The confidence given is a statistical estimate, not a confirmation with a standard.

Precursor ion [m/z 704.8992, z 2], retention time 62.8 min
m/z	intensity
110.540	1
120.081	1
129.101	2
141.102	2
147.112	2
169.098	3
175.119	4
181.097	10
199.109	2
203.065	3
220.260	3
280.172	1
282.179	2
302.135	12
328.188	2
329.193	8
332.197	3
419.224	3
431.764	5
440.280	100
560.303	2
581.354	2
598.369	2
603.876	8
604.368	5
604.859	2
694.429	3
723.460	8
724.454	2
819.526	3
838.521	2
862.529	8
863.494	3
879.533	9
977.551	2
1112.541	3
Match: SDVLDPALLRPGR (99%)
PTMs: none
Mass error: +0.3 ppm
Explained intensity: 71%
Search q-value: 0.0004
From protein: ATP-dependent zinc metalloprotease FtsH (ftsH, O69076)
Residues: 335-347
Protein's organism: Streptococcus pneumoniae
Neutral mass: 1407.784 Da
Order not fixed by the main ion series: S1-D2, L4-D5, P6-R10, P11-G12
Assigned peaks: 440.280 = y8++, 302.135 = b3, 329.193 = y3, 862.529 = y8-NH3, 603.876 = y11++, 431.764 = y8-NH3++, 175.119 = y1, 169.098 = int PA, 694.429 = y6-NH3, 203.065 = b2, 141.102 = int PA-CO, 581.354 = y5-NH3, 977.551 = y9-NH3, 282.179 = int PAL, 328.188 = int DVL

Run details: This sample is of Streptococcus pneumoniae TIGR4 origin. Recorded for this sample: strain: TIGR4; material: purified 70S ribosome; extract: in-gel trypsin digest, three gel slices. Cleavage enzyme: trypsin. MS/MS acquired on Q Exactive HF.